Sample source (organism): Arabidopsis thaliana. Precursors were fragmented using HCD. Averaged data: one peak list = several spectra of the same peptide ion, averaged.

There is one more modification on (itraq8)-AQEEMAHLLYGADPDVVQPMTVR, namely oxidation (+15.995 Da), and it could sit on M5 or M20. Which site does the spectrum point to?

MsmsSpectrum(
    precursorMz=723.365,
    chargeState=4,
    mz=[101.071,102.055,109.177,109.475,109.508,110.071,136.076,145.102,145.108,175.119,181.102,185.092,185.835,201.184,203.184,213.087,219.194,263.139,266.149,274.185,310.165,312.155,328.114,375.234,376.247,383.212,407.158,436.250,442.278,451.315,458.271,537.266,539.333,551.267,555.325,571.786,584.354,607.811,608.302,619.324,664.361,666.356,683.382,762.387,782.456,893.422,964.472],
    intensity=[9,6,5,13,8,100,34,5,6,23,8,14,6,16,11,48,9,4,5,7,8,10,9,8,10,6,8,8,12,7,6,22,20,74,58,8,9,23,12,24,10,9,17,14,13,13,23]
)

M20 is the modified position, so the peptide reads (itraq8)-AQEEMAHLLYGADPDVVQPM(ox)TVR. A fit to b7++ at 551.267, b8++ at 607.811 and y5+ at 619.324 is obtained with M20 and not with M5.

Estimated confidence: 99%
Interpreted peaks: 175.119 is y1+, 274.185 is y2+, 375.234 is y3+, 619.324 is y5+, 310.165 is y5++, 376.247 is b1+, 762.387 is b4+, 893.422 is b5+, 964.472 is b6+, 551.267 is b7++, 607.811 is b8++, 664.361 is b9++, 458.271 is y4-CH4SO+, 555.325 is y5-CH4SO+, 683.382 is y6-CH4SO+, 782.456 is y7-CH4SO+, 185.092 is internal DP-CO, 213.087 is internal DP, 312.155 is internal PDV, 328.114 is internal DPD, 407.158 is internal YGAD, 101.071 is Imm-Q, 102.055 is Imm-E, 110.071 is Imm-H, 136.076 is Imm-Y, 608.302 is b8++ isotope